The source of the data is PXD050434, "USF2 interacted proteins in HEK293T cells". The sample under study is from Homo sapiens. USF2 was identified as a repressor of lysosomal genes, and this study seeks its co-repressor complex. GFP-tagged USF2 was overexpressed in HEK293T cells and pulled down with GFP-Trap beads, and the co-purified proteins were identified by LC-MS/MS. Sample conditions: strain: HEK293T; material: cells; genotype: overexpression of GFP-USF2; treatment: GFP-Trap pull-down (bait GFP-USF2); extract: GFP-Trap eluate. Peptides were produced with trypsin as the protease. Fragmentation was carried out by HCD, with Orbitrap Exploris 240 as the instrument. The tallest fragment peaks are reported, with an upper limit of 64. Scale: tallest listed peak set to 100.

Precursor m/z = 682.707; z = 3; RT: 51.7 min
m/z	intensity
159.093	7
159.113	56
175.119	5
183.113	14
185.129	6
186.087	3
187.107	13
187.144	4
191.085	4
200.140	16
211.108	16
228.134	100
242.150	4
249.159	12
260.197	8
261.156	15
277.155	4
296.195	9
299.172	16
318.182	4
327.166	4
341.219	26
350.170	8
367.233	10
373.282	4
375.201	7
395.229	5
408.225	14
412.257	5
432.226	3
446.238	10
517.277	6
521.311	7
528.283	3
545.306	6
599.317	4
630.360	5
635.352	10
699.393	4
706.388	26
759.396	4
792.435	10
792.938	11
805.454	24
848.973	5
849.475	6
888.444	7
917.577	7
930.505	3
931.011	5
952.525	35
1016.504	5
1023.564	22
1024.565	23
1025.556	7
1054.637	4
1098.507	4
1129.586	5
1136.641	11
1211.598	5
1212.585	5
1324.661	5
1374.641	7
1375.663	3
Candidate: SVYLWDLDHGFAGVILIK
Estimated confidence: fairly confident, 90%
Elemental formula: C99H148N22O25
Monoisotopic mass: 2045.0986 Da
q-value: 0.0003
Species: Homo sapiens
Precursor neutral mass: 2045.099 Da
Stretches of unproven order: S1-V2, D6-D8, G10-I15, I17-K18
Interpreted peaks:
imm W: 159.093
a2: 159.113
b2: 187.107
y3^2: 187.144
y2: 260.197
b3: 350.170
y3: 373.282
y13^2: 699.393
y14^2: 792.435
y14^2 M+1: 792.938
y15^2: 848.973
y15^2 M+1: 849.475
y9: 917.577
y16^2: 930.505
y16^2 M+1: 931.011
y10: 1054.637